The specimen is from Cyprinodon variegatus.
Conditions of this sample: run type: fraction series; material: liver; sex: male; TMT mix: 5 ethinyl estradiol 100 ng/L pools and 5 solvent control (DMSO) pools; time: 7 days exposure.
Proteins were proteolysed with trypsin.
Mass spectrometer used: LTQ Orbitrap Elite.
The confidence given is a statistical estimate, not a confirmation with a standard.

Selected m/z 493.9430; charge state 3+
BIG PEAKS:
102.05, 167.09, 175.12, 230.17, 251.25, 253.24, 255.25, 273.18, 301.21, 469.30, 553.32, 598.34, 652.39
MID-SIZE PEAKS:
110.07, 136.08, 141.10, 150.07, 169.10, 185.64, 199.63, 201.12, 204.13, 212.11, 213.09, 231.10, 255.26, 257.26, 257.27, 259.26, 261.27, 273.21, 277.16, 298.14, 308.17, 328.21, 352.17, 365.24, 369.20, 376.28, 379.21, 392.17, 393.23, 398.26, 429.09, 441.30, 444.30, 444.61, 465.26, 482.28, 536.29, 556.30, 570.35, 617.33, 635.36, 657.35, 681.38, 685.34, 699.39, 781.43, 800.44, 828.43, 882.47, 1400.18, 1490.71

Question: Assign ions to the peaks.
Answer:
y_1	175.12
y_2	369.20
y_3	482.28
y_4	553.32
y_4++	277.16
y_5	652.39
y_6	781.43
y_7	882.47
b_1	301.21
b_2	398.26
b_3	469.30
b_4	598.34
b_5	699.39
b_6	828.43
y_2-NH3	352.17
y_3-NH3	465.26
y_4-NH3	536.29
y_5-NH3	635.36
b_5-H2O	681.38
a_1	273.21
a_3	441.30
a_4	570.35
a_6	800.44
int PA-CO	141.10
int PA	169.10
int ET-H2O	213.09
int ET	231.10
int PAE	298.14
int IH(cam)	308.17
int AIH(cam)	379.21
imm(E)	102.05
imm(H)	110.07
cleaved tag	230.17

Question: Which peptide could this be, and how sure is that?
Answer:
  (tmt)-APAETEVAIH(cam)R: probable

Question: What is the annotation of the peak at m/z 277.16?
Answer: What appears at m/z 277.16 is y_4++, namely the last 4 residues (AIHR), charge 2+.

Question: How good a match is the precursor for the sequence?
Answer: +1.8 ppm, based on a calculated m/z of 493.9421.

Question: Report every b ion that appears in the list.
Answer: b1, b2, b3, b4, b5 and b6.